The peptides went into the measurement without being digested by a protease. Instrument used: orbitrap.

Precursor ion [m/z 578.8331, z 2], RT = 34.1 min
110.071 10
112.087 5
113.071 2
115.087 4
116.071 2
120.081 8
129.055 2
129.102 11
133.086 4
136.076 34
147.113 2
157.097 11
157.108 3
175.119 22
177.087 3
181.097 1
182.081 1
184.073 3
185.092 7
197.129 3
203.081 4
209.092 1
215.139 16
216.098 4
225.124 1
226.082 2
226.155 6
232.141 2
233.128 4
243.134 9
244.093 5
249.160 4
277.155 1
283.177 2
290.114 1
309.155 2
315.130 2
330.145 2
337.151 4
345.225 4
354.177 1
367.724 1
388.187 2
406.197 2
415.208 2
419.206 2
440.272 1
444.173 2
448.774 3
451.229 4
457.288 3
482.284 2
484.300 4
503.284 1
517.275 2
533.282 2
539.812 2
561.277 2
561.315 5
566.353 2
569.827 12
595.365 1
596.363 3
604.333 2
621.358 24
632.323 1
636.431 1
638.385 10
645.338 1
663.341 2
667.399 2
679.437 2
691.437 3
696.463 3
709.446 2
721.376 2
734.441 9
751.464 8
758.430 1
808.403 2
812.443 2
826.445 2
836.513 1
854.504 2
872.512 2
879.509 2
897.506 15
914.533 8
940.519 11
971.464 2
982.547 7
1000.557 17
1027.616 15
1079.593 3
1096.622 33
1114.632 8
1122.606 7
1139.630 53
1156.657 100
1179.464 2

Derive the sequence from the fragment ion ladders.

Precursor record: m/z 578.8331 | charge 2+ | neutral mass 1155.652 Da.

Series: y; read from: C-terminus; start: water plus a proton (19.018):
y1 175.119: +156.101 = R
y2 232.141: +57.022 = G
y3 345.225: +113.084 = L/I
y5 638.385: +293.160 = a gap, perhaps H + R
y6 751.464: +113.079 = L/I
y7 914.533: +163.069 = Y
y8 1027.616: +113.083 = L/I
The last y ion falls 129.04 short of MH+, which corresponds to E

The b series is read from the N-terminus and starts from a proton (1.007):
b2 243.134: +242.127 = a gap, perhaps E + L/I, or K + N
b3 406.197: +163.063 = Y
b ion 812.443: +406.246 = a gap that this step does not resolve
b ion 982.547: +170.104 = a gap, perhaps A + V, or G + L/I
Difference between MH+ less water and the last b ion: 156.10 = R

Result: ELYL[gap 293.160]LGR, incomplete where a mass is shown. Mass does not tell L from I, so L stands for either.

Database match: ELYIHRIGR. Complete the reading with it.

The gap of 293.160 is HR, calculated 293.160.
The peptide's calculated mass is 1155.651 Da.

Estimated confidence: almost certain, 99%
Fragment matches: imm(H) at 110.071; imm(R-NH3) at 112.087; imm(Y) at 136.076; y1-H2O at 157.108; y1 at 175.119; a2 at 215.139; b2-H2O at 225.124; y2 at 232.141; b2 at 243.134; y3 at 345.225; y6-NH3^2 at 367.724; b3-H2O at 388.187; b3 at 406.197; y4-NH3 at 484.300; precursor-H2O^2 at 569.827; y5-NH3 at 621.358; y5 at 638.385; y6-NH3 at 734.441; y6 at 751.464; b6 at 812.443; y7-NH3 at 897.506; y7 at 914.533; b8 at 982.547; y8 at 1027.616; precursor at 1156.657